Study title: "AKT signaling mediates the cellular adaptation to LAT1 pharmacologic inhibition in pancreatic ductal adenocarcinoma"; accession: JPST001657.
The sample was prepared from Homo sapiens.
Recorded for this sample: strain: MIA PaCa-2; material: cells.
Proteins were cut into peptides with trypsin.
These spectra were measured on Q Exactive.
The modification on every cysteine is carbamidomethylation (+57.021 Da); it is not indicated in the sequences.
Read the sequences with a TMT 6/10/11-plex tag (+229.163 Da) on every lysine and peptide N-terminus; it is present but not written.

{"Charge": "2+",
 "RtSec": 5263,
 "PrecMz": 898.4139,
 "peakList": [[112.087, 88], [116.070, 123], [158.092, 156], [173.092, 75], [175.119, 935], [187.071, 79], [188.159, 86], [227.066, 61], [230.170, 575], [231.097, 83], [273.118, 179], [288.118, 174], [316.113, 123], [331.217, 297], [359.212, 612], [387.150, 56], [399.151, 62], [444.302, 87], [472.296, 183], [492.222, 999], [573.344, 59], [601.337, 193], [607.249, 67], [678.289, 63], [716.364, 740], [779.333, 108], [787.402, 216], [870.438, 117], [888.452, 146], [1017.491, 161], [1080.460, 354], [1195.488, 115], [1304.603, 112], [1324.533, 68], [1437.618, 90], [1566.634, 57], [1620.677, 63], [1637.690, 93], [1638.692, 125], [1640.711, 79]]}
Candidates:
* ELEDATETADAMN[Deamidated]R | 99%
Mass error: -0.7 ppm
Share of listed intensity explained: 90%
Bonds covered: 11 of 13
From protein: Myosin-9 (MYH9, P35579)
Matched peaks: y4 at 492.222 | y1 at 175.119 | b4 at 716.364 | b1 at 359.212 | tag ion at 230.170 | y10 at 1080.460 | a1 at 331.217 | b5 at 787.402 | b3 at 601.337 | b2 at 472.296 | y2-17 at 273.118 | internal DAT at 288.118 | b7 at 1017.491 | y1-17 at 158.092 | b6 at 888.452 | internal EDA at 316.113 | b6-18 at 870.438 | y11 at 1195.488 | b10 at 1304.603 | y7 at 779.333 | y13 at 1437.618 | imm. R-17 at 112.087 | a2 at 444.302 | internal TE at 231.097 | internal DA at 187.071 | internal AT at 173.092 | y12 at 1324.533 | y5 at 607.249 | y6 at 678.289 | a3 at 573.344